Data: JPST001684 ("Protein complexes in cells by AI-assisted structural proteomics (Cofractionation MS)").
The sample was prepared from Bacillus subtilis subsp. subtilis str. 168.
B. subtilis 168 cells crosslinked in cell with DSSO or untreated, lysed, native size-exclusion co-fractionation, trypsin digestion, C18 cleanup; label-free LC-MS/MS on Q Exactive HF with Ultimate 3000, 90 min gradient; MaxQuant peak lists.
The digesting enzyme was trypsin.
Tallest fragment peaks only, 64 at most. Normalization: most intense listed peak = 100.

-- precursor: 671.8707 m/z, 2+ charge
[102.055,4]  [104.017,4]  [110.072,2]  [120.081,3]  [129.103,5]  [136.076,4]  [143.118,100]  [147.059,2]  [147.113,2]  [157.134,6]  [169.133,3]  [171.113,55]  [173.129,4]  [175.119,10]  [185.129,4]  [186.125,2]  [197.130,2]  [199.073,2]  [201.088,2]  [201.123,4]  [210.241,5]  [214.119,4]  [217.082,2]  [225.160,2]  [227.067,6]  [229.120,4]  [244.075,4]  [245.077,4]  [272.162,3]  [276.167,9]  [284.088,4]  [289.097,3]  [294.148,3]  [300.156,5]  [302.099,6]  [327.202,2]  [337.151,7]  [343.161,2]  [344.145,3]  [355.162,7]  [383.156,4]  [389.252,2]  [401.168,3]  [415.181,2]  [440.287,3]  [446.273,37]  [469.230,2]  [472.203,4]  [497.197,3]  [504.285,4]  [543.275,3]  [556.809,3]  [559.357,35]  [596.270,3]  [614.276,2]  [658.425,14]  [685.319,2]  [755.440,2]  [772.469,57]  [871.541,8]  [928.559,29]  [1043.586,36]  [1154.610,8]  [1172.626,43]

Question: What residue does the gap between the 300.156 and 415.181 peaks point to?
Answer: The peaks are 115.025 apart, matching aspartate (D) with residue mass 115.027.

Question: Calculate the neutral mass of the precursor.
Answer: That works out to 1341.727 Da: (m/z − 1.00728) × 2.

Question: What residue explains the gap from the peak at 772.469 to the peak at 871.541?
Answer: The peaks are 99.072 apart, matching valine (V) with residue mass 99.068.

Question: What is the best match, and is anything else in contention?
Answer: AVEDGVNVIGLTR
Certainty: 99%

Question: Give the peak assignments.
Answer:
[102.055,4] [E immonium]  [104.017,4] [?]  [110.072,2] [?]  [120.081,3] [?]  [129.103,5] [?]  [136.076,4] [?]  [143.118,100] [a2]  [147.059,2] [?]  [147.113,2] [?]  [157.134,6] [?]  [169.133,3] [?]  [171.113,55] [b2]  [173.129,4] [?]  [175.119,10] [y1]  [185.129,4] [?]  [186.125,2] [int(VN-CO)]  [197.130,2] [?]  [199.073,2] [?]  [201.088,2] [?]  [201.123,4] [int(VE-CO)]  [210.241,5] [?]  [214.119,4] [int(VN)]  [217.082,2] [int(ED-CO)]  [225.160,2] [?]  [227.067,6] [int(ED-H2O)]  [229.120,4] [int(VE)]  [244.075,4] [?]  [245.077,4] [int(ED)]  [272.162,3] [a3]  [276.167,9] [y2]  [284.088,4] [int(EDG-H2O)]  [289.097,3] [?]  [294.148,3] [?]  [300.156,5] [b3]  [302.099,6] [int(EDG)]  [327.202,2] [int(NVI)]  [337.151,7] [?]  [343.161,2] [?]  [344.145,3] [int(VED)]  [355.162,7] [?]  [383.156,4] [?]  [389.252,2] [y3]  [401.168,3] [int(VEDG)]  [415.181,2] [b4]  [440.287,3] [?]  [446.273,37] [y4]  [469.230,2] [?]  [472.203,4] [b5]  [497.197,3] [?]  [504.285,4] [?]  [543.275,3] [?]  [556.809,3] [?]  [559.357,35] [y5]  [596.270,3] [?]  [614.276,2] [?]  [658.425,14] [y6]  [685.319,2] [b7]  [755.440,2] [y7-NH3]  [772.469,57] [y7]  [871.541,8] [y8]  [928.559,29] [y9]  [1043.586,36] [y10]  [1154.610,8] [y11-H2O]  [1172.626,43] [y11]

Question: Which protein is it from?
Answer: Transcription attenuation protein MtrB (mtrB, P19466), residues 14 to 26.

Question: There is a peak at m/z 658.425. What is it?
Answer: Ion y6 is the peak at m/z 658.425: the last 6 residues (VIGLTR), charge 1+.

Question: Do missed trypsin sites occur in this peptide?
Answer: No missed cleavages.

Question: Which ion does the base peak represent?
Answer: The identity of the m/z 143.118 peak is a2: the first 2 residues (AV), charge 1+, minus CO.